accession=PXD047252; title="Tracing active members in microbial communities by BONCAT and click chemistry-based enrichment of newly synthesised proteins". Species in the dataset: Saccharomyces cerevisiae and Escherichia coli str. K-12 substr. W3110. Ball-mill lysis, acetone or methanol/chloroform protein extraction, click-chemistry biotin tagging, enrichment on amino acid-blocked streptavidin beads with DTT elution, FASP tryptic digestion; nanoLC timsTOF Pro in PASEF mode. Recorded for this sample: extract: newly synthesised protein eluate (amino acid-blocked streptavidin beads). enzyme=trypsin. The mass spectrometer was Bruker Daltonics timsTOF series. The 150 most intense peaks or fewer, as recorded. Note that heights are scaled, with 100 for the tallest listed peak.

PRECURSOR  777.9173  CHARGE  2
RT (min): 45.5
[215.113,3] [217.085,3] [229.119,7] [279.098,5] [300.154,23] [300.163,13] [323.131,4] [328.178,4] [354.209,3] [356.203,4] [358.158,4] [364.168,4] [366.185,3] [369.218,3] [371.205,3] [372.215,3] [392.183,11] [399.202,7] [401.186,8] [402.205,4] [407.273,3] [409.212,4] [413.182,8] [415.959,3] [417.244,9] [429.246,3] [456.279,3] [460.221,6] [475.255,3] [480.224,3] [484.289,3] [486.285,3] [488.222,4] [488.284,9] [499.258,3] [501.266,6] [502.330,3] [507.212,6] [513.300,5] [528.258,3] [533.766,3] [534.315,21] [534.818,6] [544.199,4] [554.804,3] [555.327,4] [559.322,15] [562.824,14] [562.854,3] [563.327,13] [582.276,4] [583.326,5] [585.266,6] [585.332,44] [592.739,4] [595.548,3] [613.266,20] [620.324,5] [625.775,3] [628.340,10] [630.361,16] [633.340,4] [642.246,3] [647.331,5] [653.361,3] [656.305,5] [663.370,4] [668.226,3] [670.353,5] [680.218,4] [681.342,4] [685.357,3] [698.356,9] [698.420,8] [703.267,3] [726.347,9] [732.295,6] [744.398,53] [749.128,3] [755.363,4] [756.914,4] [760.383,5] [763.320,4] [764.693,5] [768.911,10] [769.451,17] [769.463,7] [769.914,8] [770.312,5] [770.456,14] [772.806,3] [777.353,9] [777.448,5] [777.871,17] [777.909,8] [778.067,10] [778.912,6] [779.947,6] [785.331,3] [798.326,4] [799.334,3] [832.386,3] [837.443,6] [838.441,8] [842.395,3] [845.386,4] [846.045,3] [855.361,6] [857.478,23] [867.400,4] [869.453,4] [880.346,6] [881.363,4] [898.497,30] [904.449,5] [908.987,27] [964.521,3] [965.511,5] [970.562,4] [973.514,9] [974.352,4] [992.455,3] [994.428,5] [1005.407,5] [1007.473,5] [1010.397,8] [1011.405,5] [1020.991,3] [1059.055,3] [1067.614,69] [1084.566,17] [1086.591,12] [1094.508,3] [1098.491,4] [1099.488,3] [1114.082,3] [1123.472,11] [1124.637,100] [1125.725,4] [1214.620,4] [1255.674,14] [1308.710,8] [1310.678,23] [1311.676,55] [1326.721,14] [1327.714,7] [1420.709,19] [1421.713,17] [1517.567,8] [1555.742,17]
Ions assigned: [(417.244, "y3 +LER"), (488.284, "y4 +A"), (559.322, "y5 +A"), (630.361, "y6 +A"), (744.398, "y7 +N"), (857.478, "y8 +I"), (429.246, "y8++"), (970.562, "y9 +L"), (1067.614, "y10 +P"), (534.315, "y10++"), (1124.637, "y11 +G"), (562.824, "y11++"), (1255.674, "y12 +M"), (628.340, "y12++"), (1326.721, "y13 +A"), (229.119, "b2 +DI"), (300.154, "b3 +A"), (488.222, "b5 +MG"), (585.266, "b6 +P"), (698.356, "b7 +L"), (1308.710, "y13-H2O"), (413.182, "b4-H2O"), (460.221, "a5"), (670.353, "a7"), (768.911, "precursor-H2O++"), (399.202, "MGPL internal"), (534.818, "y10++ M+1"), (563.327, "y11++ M+1"), (1327.714, "y13 M+1")]
Potential peptides:
1. DIAMGPLINAAALER (0.99)
Modifications: none; Formula: C67H115N19O21S; Theoretical neutral mass: 1553.8236 Da; Explained intensity: 37%; Bond coverage: 11 of 14; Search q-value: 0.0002; Source protein: Lactaldehyde dehydrogenase (aldA, P25553); Taxon: Escherichia coli; Cleavage: one end was not made by the enzyme